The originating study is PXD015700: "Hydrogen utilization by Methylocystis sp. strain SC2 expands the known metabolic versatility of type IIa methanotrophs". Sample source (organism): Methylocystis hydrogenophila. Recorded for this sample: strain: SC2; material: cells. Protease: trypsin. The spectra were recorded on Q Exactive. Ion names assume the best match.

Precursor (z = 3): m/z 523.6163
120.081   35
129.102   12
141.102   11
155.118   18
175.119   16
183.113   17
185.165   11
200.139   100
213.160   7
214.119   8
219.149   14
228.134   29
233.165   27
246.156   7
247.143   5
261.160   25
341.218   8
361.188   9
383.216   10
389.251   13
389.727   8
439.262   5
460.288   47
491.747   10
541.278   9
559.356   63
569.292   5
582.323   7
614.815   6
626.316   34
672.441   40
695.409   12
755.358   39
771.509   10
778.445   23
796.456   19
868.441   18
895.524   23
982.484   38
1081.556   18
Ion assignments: y(1) +R at 175.12; y(2) +A at 246.16; y(3) +H at 383.22; y(4) +W at 569.29; y(5) +G at 626.32; y(6) +E at 755.36; y(7) +L at 868.44; y(8) +N at 982.48; y(8)²⁺ at 491.75; y(9) +V at 1081.56; y(9)²⁺ at 541.28; y(10)²⁺ +F at 614.82; b(2) +NI at 228.13; b(3) +L at 341.22; a(2) at 200.14; int VN at 214.12; int FV-CO at 219.15; int LF-CO at 233.17; int FV at 247.14; int LF at 261.16; int FVN at 361.19; immonium F at 120.08
Match: NILFVNLEGWHAR
Conf.: secure, 99%
Also possible: none in contention
Modified residues: none
Mass error: +0.7 ppm
Intensity explained: 58%
Precursor neutral mass: 1567.827 Da
Likely interfering peptide: AGLKPDITVIVATIR/3 at m/z 522.99, with y(3) at 389.25; y(4) at 460.29; y(5) at 559.36; b(6) at 582.32; y(6) at 672.44; b(7) at 695.41; y(7) at 771.51; b(8) at 796.46; b(9) at 895.52